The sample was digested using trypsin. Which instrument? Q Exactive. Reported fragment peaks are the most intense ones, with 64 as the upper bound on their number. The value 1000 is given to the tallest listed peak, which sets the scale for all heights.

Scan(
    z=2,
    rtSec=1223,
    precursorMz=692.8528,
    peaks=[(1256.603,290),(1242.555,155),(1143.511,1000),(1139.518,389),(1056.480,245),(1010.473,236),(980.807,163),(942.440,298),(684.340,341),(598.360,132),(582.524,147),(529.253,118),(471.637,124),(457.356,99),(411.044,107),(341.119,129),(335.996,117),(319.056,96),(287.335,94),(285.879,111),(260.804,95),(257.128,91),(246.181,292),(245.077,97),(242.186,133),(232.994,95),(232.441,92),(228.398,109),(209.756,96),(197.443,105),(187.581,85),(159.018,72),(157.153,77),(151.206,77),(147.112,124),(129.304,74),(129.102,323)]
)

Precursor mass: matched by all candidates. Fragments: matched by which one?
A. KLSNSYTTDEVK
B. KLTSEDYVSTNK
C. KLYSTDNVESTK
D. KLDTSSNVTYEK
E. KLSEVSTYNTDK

Candidate A, KLSNSYTTDEVK.

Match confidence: 0.99
Peaks accounted for: y1+ 147.112; y2+ 246.181; y8+ 942.440; y9+ 1056.480; y10+ 1143.511; y11+ 1256.603; b2+ 242.186; b9+ 1010.473; b10+ 1139.518; y1-H2O+ 129.102; p-NH3++ 684.340; DE internal 245.077